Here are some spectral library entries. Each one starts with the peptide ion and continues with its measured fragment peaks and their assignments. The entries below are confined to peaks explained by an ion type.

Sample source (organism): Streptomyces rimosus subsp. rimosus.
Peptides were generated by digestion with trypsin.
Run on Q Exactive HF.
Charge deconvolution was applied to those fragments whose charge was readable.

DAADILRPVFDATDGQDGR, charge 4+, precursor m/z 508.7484
159.077:100[a2] 175.119:94[y1] 187.072:82[b2]
532.249:78[y5] 232.141:77[y2] 647.271:57[y6]
347.168:44[y3] 158.093:30[y1-17] 373.135:29[b4]
258.109:26[b3] 475.228:20[y4] 755.406:18[b7]
300.156:18[int ADI]
Est. probability: 99%

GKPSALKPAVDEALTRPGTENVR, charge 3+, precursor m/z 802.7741
1724.896:100[y16] 2221.199:83[y21] 1852.994:25[y17]
515.285:15[y9(2+)] 1966.074:15[y18] 2124.163:12[y20]
256.130:9[int PSA] 2037.121:8[y19] 369.215:8[int PSAL]
175.120:6[y1] 671.858:5[y12(2+)] 238.119:4[int PSA-18]
554.329:4[b6] 607.340:4[y11(2+)] 186.124:3[b2]
772.399:3[y7] 169.097:2[b2-17] 272.164:2[int SAL]
682.431:2[b7] 185.092:2[int PS] 854.445:1[y16-17(2+)]
Est. probability: 99%